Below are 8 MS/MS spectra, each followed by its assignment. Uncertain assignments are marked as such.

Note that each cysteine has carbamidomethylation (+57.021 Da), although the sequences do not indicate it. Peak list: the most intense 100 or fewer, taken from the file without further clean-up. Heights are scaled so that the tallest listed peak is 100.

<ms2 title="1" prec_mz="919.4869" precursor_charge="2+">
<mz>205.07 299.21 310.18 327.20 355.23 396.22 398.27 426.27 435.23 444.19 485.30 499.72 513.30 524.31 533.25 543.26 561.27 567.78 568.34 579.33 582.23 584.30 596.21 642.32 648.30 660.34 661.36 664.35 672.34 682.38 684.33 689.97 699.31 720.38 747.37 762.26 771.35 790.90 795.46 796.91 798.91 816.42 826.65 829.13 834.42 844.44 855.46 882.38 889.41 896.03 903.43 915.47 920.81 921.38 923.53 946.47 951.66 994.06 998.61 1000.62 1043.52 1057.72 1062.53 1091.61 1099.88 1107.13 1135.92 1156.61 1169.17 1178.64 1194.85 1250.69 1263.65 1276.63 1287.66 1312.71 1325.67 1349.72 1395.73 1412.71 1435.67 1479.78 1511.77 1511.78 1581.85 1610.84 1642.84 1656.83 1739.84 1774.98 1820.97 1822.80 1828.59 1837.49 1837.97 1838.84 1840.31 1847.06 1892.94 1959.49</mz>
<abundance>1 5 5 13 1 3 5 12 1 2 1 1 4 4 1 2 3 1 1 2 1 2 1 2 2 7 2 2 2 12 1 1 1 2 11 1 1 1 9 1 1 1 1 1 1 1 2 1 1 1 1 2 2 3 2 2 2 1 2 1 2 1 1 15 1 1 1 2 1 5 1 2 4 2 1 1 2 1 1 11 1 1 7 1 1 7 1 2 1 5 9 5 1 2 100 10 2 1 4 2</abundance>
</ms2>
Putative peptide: AGVVVSM(+15.99)SPAQLGTTIYK
Confidence: firm, 99%
Competing matches: none in contention
Mods: oxidation on M7
Share of listed intensity explained: 65%
Taxon: Mus musculus
Order not shown by the fragments: A1-G2, P9-A10, G13-T14, T15-I16, Y17-K18
Identified fragments: 1837.97 precursor, 1091.61 y10, 327.20 b4, 426.27 b5, 682.38 y6, 747.37 b8, 1412.71 y13, 795.46 y7, 1610.84 y15, 1511.77 y14, 660.34 b7, 398.27 a5, 310.18 y2, 1178.64 y11, 299.21 a4, 524.31 y4, 513.30 b6, 1043.52 b11, 642.32 b7-H2O, 1156.61 b12, 923.53 y8, 855.46 y16^2+, 1325.67 y12, 485.30 a6, 355.23 internal-GVVV

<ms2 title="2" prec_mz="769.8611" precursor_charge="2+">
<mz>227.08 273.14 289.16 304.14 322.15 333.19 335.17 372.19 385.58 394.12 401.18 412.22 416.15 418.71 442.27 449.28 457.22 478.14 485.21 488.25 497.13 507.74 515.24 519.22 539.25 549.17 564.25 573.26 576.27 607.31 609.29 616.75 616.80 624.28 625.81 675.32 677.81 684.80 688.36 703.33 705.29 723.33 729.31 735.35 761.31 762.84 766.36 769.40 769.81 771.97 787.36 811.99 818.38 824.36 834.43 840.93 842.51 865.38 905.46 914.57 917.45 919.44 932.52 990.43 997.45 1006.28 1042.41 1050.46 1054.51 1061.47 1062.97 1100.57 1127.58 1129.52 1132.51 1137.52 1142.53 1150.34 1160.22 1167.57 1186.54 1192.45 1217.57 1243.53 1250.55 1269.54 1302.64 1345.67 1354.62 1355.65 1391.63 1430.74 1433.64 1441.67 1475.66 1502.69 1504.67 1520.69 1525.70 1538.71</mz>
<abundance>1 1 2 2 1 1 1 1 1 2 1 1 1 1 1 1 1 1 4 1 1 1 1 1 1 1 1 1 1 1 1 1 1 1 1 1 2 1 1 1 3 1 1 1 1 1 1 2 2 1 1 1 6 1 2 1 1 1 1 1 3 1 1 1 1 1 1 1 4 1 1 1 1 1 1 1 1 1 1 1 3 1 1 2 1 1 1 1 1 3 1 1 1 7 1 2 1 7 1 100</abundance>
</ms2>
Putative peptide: PSHYHVLWDDNR
Confidence: firm, 99%
Competing matches: none in contention
Mods: none
Share of listed intensity explained: 64%
Taxon: Mus musculus
Order not shown by the fragments: N11-R12
Identified fragments: 1538.71 precursor, 1441.67 y11, 818.38 y6, 1054.51 y8, 485.21 b4, 917.45 y7, 705.29 y5, 304.14 b3-H2O, 834.43 b7, 289.16 y2, 519.22 y4, 1217.57 y9, 457.22 a4, 609.29 y9^2+, 401.18 y6-NH3^2+, 322.15 b3, 1354.62 y10, 703.33 b6-H2O, 1250.55 b10

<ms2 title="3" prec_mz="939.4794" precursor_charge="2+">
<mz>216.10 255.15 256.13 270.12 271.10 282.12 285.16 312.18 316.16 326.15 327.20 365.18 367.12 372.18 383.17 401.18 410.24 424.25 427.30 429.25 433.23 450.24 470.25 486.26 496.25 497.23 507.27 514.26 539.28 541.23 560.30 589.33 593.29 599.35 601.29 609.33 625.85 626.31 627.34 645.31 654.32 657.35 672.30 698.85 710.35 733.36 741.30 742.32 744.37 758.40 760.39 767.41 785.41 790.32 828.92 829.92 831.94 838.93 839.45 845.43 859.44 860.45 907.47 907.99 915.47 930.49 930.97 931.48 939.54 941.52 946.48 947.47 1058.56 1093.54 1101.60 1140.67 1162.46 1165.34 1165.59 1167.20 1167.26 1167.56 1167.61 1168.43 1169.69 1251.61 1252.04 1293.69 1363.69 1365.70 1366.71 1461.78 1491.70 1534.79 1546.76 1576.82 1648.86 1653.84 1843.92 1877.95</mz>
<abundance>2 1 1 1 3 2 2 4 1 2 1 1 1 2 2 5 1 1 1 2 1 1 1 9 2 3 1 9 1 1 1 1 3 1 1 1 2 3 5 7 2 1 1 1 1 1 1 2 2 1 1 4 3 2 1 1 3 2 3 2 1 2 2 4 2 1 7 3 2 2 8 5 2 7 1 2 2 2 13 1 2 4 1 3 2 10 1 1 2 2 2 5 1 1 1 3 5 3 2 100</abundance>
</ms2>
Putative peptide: NTQGIISAFSTIM(+15.99)SVHR
Confidence: firm, 99%
Competing matches: none in contention
Mods: oxidation on M13
Share of listed intensity explained: 57%
Taxon: Mus musculus
Order not shown by the fragments: N1-T2, S7-A8, T11-I12, M13-V15, H16-R17
Identified fragments: 1877.95 precursor, 1251.61 y11, 486.26 a5, 514.26 b5, 946.48 y8, 645.31 y5, 1093.54 y9, 930.97 precursor-NH3^2+, 401.18 b4, 627.34 b6, 767.41 b8-H2O, 312.18 y2, 497.23 b5-NH3, 831.94 y15^2+, 626.31 y11^2+, 785.41 b8, 907.47 precursor-CH4SO^2+, 216.10 b2, 326.15 b3-H2O, 383.17 b4-H2O, 496.25 b5-H2O, 859.44 y7, 316.16 a3, 609.33 b6-H2O, 599.35 a6, 1534.79 y14

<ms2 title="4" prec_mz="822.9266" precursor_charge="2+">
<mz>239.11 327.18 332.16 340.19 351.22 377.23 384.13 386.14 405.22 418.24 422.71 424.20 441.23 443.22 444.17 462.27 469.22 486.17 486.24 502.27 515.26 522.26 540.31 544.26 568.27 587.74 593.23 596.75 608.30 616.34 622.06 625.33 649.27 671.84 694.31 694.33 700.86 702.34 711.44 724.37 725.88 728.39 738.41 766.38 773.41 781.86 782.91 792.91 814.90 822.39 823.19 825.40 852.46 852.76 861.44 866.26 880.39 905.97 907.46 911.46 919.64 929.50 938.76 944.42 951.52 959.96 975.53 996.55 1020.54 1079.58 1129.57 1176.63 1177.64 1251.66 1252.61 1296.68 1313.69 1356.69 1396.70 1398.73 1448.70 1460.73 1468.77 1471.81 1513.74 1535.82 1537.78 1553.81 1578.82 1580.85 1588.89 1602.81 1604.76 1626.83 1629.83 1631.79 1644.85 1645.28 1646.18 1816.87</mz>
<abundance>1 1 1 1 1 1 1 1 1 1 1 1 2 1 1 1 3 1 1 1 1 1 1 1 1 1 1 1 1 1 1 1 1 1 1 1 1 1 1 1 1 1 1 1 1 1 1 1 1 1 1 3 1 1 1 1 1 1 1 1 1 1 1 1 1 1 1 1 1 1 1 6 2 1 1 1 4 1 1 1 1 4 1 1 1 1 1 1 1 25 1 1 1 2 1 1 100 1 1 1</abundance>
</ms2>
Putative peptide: IAM(+15.99)HPQVNIYSVTR
Confidence: good, 90%
Competing matches: none in contention
Mods: oxidation on M3
Share of listed intensity explained: 68%
Taxon: Mus musculus
Order not shown by the fragments: S11-R14
Identified fragments: 1644.85 precursor, 1176.63 y10, 1313.69 y11, 1460.73 y12, 469.22 b4, 1177.64 y10 13C, 441.23 a4, 332.16 b3, 625.33 y5, 852.46 y7, 738.41 y6, 766.38 y13^2+, 951.52 y8, 405.22 b4-CH4SO, 1252.61 b11-H2O, 462.27 y4, 1079.58 y9, 608.30 y5-NH3, 694.33 b6

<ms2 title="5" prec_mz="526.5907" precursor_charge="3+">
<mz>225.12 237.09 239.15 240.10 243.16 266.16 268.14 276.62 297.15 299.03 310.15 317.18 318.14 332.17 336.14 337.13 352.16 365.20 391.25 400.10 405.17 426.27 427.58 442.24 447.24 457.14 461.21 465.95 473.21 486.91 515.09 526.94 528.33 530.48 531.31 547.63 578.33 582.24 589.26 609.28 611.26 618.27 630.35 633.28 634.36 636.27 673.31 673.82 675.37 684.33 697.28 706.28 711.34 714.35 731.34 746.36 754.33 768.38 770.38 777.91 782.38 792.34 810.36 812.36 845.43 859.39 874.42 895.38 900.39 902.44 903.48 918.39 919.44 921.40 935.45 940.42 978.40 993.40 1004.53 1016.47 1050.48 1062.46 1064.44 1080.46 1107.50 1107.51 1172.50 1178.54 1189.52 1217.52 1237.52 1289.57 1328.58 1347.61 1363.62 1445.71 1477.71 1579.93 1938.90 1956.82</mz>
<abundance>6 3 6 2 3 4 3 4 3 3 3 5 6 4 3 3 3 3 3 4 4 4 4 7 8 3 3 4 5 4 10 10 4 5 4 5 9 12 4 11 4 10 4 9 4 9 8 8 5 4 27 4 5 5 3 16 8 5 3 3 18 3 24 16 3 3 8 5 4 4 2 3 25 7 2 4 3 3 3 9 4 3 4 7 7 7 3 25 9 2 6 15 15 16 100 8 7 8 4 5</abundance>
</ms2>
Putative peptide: TLGQAGMHATYYHK
Confidence: firm, 99%
Competing matches: none in contention
Mods: none
Share of listed intensity explained: 31%
Taxon: Mus musculus
Order not shown by the fragments: T1-L2, G3-Q4, T10-Y11, Y12-K14
Identified fragments: 1363.62 y12, 919.44 y7, 1178.54 y10, 782.38 y6, 1289.57 y11-NH3, 447.24 y3, 673.31 y12-H2O^2+, 1107.50 y9, 473.21 internal-HATY, 711.34 y5, 1050.48 y8, 266.16 y2-H2O, 310.15 internal-HAT

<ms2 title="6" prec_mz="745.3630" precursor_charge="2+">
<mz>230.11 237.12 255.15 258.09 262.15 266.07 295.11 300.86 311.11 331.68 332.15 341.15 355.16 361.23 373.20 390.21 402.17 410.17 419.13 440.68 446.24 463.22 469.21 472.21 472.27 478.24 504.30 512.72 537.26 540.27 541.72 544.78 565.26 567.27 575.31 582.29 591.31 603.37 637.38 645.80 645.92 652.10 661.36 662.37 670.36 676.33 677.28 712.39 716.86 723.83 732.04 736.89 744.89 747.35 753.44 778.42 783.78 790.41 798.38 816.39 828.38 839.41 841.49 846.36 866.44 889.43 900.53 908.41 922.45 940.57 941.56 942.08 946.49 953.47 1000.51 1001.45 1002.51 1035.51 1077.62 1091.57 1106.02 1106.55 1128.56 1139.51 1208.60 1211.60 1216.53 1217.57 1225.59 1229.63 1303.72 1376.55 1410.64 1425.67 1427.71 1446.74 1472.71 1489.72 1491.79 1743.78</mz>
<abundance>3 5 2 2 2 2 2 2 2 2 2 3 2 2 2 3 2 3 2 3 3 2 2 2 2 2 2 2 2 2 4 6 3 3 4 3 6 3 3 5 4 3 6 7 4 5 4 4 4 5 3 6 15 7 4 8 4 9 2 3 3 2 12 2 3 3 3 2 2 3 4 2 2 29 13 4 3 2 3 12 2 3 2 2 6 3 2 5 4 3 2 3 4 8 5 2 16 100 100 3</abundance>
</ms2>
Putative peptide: GHHHLSFALQTQN
Confidence: good, 85%
Competing matches: none in contention
Mods: none
Share of listed intensity explained: 7%
Order not shown by the fragments: S6-F7, A8-L9, Q12-N13
Identified fragments: 1000.51 b9, 716.86 y12^2+, 816.39 b7, 1211.60 b11-H2O, 1229.63 b11, 582.29 b5, 798.38 b7-H2O, 472.21 y4-H2O, 1128.56 b10, 469.21 b4, 332.15 b3

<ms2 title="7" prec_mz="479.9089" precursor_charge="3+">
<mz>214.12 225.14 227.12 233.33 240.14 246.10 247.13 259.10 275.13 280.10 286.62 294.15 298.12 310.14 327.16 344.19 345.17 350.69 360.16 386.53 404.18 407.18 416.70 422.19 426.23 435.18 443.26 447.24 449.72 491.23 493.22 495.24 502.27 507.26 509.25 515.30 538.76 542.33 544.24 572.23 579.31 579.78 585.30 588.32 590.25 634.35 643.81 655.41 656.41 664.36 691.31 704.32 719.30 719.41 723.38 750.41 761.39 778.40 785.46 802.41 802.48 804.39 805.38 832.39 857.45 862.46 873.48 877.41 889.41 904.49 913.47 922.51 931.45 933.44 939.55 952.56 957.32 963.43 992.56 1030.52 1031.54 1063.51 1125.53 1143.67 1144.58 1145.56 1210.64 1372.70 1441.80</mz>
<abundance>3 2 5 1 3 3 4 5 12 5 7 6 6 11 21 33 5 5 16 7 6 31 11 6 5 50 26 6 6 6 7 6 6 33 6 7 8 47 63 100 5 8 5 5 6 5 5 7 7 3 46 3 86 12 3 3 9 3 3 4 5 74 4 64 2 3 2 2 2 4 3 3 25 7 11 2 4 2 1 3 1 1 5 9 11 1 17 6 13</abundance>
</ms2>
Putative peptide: (-18.01)-EWHHFLVVNM(+15.99)K
Confidence: fair, 75%
Competing matches: none in contention
Identified fragments: 572.23 b4, 719.30 b5, 804.39 a6, 832.39 b6, 544.24 a4, 435.18 b3, 542.33 y5-CH4SO, 691.31 a5, 344.19 y3-CH4SO, 507.26 y4, 407.18 a3, 443.26 y4-CH4SO, 931.45 b7, 360.16 b5^2+, 719.41 y6, 416.70 b6^2+, 1144.58 b9, 286.62 b4^2+, 655.41 y6-CH4SO, 294.15 y2, 502.27 y8^2+, 298.12 b2, 422.19 internal-HHF, 802.48 y7-CH4SO, 280.10 b2-H2O, 214.12 internal-VN, 1030.52 b8

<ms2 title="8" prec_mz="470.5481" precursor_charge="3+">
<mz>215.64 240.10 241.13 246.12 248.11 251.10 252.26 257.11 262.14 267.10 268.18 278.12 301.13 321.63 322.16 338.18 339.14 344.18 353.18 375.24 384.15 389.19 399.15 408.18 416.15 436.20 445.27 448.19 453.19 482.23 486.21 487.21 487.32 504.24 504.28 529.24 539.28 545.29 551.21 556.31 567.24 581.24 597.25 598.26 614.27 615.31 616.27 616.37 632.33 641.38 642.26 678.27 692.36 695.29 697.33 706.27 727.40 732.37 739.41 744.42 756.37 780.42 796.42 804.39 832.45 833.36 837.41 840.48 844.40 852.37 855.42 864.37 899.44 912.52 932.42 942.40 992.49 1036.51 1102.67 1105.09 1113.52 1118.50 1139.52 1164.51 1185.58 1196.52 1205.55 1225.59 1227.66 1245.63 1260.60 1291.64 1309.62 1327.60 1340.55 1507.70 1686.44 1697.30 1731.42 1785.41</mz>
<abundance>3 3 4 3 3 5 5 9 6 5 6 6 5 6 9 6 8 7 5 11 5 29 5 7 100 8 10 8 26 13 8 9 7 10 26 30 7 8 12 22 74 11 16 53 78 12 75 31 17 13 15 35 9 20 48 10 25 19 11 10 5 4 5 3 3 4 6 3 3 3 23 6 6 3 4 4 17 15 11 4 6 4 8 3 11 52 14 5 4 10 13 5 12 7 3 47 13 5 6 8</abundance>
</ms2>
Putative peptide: DYHISVQNMM(+15.99)R
Confidence: good, 90%
Competing matches: DYHISVQNM(+15.99)MR (speculative, 5%)
The fragments leave the site open.
Mods: oxidation on M10
Share of listed intensity explained: 37%
Taxon: Mus musculus
Order not shown by the fragments: D1-H3, M10-R11
Identified fragments, taking the likeliest candidate: 416.15 b3, 616.27 b5, 567.24 y4, 598.26 b5-H2O, 697.33 b6-H2O, 678.27 y5-NH3, 529.24 b4, 389.19 y3-CH4SO, 453.19 y3, 695.29 y5, 322.16 y2, 338.18 internal-HIS, 1113.52 y9-H2O, 864.37 y7-NH3, 251.10 a2

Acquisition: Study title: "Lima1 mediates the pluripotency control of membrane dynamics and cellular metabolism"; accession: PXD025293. The biological source of the sample is Mus musculus. Proteins were subjected to digestion with trypsin. The measurements were made on timsTOF Pro. Fragment peaks have been charge-reduced to 1+ wherever their charge could be determined.